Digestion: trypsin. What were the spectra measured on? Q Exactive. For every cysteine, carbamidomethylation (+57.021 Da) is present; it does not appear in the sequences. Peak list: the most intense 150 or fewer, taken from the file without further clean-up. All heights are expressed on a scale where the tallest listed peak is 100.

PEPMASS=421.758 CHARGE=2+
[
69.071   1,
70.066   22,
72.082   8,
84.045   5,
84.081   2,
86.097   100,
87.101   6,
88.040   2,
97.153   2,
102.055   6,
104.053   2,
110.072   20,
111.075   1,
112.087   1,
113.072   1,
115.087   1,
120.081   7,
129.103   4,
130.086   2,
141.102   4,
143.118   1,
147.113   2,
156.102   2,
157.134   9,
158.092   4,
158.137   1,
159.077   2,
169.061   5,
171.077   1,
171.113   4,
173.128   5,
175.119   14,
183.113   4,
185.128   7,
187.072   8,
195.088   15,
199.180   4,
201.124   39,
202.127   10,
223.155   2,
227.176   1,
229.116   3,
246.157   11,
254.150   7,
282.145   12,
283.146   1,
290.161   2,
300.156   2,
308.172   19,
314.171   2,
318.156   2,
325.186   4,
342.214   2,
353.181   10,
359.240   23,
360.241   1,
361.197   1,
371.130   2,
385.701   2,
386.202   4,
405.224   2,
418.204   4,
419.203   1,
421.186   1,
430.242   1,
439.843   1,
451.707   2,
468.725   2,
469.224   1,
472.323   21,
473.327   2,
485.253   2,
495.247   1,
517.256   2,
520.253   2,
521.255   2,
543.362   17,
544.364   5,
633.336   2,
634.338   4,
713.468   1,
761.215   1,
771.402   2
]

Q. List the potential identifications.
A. EGLALLAR, probability 99%

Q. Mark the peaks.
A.
y_1: 175.119
y_2: 246.157
y_3: 359.240
y_4: 472.323
y_5: 543.362
y_7: 713.468
b_2: 187.072
b_3: 300.156
y_1-NH3: 158.092
y_3-NH3: 342.214
b_2-H2O: 169.061
b_3-H2O: 282.145
b_4-H2O: 353.181
a_1: 102.055
a_2: 159.077
int(GL-CO): 143.118
int(LA-CO): 157.134
int(GL): 171.113
int(LA): 185.128
int(LL-CO): 199.180
int(LL): 227.176
imm. E-H2O: 84.045
imm. L/I: 86.097
imm. R-NH3: 112.087
imm. L/I 13C: 87.101
int(LA-CO) 13C: 158.137
b_3-H2O 13C: 283.146
y_3 13C: 360.241
y_4 13C: 473.327
y_5 13C: 544.364

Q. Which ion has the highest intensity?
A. The annotation at m/z 86.097 is imm. L/I, which stands for the immonium ion of leucine or isoleucine.

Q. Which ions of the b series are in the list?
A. b2 and b3.